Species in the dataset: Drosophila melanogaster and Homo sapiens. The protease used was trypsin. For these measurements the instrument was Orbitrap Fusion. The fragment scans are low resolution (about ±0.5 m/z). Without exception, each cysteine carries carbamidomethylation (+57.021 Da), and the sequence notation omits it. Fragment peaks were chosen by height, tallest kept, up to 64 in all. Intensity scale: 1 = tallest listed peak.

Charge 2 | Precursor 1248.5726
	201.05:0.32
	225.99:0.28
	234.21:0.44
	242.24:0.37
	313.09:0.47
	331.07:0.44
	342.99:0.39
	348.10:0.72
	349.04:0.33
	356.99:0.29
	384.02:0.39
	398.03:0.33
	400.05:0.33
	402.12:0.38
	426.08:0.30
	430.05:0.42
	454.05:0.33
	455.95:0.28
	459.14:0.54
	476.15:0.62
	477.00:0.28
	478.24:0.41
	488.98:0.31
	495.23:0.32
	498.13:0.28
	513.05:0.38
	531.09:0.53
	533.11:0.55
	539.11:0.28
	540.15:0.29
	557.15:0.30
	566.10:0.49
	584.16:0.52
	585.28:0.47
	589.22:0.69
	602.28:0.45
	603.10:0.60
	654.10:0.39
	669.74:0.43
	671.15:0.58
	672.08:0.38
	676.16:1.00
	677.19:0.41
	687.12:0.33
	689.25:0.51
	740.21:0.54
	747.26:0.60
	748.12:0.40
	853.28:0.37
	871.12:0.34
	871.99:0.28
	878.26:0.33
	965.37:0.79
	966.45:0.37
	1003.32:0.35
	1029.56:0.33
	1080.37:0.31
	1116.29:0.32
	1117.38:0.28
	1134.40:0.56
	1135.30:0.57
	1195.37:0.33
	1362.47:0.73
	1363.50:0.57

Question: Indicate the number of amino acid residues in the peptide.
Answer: 24 amino acid residues.

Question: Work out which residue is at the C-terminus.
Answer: K (lysine).

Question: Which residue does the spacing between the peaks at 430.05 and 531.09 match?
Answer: A gap of 101.04 fits threonine (T), residue mass 101.05.

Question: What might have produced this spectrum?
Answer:
* SLNDTASSLNMPANDSMASLQNSK [0.99]

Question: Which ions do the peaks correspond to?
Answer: 676.16 = y6, 965.37 = y9, 1362.47 = y13, 348.10 = y3, 589.22 = y5, 476.15 = y4, 747.26 = y7, 1363.50 = y13 13C, 1134.40 = b11, 531.09 = b5, 584.16 = b6-H2O, 689.25 = b7, 602.28 = b6, 430.05 = b4, 677.19 = y6 13C, 966.45 = y9 13C, 1003.32 = b10, 878.26 = y8, 201.05 = b2, 1080.37 = y10

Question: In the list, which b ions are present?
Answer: b2, b4, b5, b6, b7, b10 and b11.

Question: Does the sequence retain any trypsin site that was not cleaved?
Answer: Zero.